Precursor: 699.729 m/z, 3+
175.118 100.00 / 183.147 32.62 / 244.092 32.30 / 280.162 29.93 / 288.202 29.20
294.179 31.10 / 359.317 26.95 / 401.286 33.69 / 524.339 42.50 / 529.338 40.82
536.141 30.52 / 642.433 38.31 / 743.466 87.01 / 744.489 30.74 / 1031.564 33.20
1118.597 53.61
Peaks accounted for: 175.118 y1; 288.202 y2; 401.286 y3; 524.339 PLTVL internal; 529.338 y4; 642.433 y5; 743.466 y6; 1031.564 y9; 1118.597 y10
Possible peptides:
- SAPLTVLPTVSCGQTIQLLR: probable, 90%
Mods: none | Elemental formula: C92H161N25O28S | Calculated mass: 2096.1664 Da | Explained intensity: 68% | Backbone bonds with an ion: 8 of 19 | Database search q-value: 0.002 | Observed mass: 2096.165 Da | Residues the ladder does not order: S1-V10, C12-Q14

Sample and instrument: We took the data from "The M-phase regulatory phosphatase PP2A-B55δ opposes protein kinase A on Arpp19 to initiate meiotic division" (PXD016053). The biological material was derived from Xenopus laevis. Proteins trypsin-digested overnight, desalted on ZipTip C18; nanoLC (50 cm PepMap C18, 98 min gradient) on Q Exactive Plus, full scan 70,000 resolution, HCD Top20 data-dependent MS/MS. The protease used was trypsin. The instrument used was Q Exactive Plus.